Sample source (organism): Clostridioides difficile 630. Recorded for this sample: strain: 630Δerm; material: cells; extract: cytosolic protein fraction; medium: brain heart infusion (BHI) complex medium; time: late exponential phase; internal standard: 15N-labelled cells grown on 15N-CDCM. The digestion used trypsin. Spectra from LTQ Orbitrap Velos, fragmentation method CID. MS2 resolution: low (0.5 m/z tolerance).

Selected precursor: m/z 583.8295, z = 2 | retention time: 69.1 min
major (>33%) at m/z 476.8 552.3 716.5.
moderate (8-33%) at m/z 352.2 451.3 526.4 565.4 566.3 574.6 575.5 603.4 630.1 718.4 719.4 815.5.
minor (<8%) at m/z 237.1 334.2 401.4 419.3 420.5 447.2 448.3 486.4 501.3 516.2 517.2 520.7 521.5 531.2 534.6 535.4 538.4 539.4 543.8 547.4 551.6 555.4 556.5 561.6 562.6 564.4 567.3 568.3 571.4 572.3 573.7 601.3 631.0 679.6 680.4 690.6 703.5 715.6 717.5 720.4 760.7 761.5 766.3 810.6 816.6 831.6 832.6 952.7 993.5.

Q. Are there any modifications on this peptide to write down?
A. No, there is none to report.

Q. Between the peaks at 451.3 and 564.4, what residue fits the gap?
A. The observed gap, 113.1, agrees with the residue mass of leucine or isoleucine (L/I), 113.1.

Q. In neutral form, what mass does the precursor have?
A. Subtract 1.00728 from the m/z and multiply the result by 2: 1165.644 Da.

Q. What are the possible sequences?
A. DVHVISDLLR (prob. 99%)

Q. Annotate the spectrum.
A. y8^2+ (476.8); y6 (716.5); y7 (815.5); b4 (451.3); b3 (352.2); y9^2+ (526.4); y5 (603.4); b3-18 (334.2); b5 (564.4); y3 (401.4); b7 (766.3); y6 13C (717.5); y7 13C (816.6); y8 (952.7)

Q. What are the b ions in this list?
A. b3, b4, b5 and b7.

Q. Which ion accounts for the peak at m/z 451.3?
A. The peak at m/z 451.3 is assigned to b4, which represents the first 4 residues (DVHV), charge 1+.

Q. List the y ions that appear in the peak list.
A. y3, y5, y6, y7, y8 and y9.